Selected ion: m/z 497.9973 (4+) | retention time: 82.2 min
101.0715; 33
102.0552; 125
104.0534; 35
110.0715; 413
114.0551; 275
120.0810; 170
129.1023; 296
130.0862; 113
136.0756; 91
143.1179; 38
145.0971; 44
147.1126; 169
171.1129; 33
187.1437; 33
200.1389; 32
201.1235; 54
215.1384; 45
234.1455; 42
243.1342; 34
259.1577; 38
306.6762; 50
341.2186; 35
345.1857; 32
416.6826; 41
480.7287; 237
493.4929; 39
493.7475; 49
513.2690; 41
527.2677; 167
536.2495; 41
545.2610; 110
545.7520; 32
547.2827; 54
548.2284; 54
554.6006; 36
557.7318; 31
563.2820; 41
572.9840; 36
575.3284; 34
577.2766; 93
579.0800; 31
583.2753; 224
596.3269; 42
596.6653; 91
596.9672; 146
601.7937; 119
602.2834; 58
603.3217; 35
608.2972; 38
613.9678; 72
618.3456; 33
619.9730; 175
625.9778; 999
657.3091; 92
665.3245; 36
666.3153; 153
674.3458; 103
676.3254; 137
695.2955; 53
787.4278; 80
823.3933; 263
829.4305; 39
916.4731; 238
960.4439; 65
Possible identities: {"[Acetyl]-ASTRSIELEHFEERDK": "99%"}
Modified residues: acetylation on the N-terminus; Chemical formula: C84H133N25O31; Precursor error: +0.1 ppm; Bonds covered: 10 of 15; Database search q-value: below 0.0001; Residues whose order the peaks leave open: R4-I6, L8-E9, E13-D15
Fragment assignments: 147.1126 y1, 547.2827 y4, 676.3254 y5, 823.3933 y6, 960.4439 y7, 480.7287 y7^2, 601.7937 y9^2, 666.3153 y10^2, 563.2820 y13^3, 596.9672 y14^3, 625.9778 y15^3, 114.0551 b1, 129.1023 y1-H2O, 130.0862 y1-NH3, 536.2495 y8-H2O^2, 657.3091 y10-H2O^2, 493.4929 precursor-H2O^4, 201.1235 internal-SI, 215.1384 internal-IE-CO, 243.1342 internal-IE, 345.1857 internal-STR, 102.0552 imm E, 110.0715 imm H, 120.0810 imm F, 493.7475 precursor-H2O^4+i

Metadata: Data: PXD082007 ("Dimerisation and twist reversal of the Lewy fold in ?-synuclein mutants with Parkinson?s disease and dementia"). This sample is of Homo sapiens origin. Conditions of this sample: material: brain; extract: sarkosyl-insoluble fraction; clinical group: Parkinson's disease; method: label-free LC-MS/MS, Q Exactive Plus. For digestion, trypsin was used. The peptide ions were fragmented by HCD.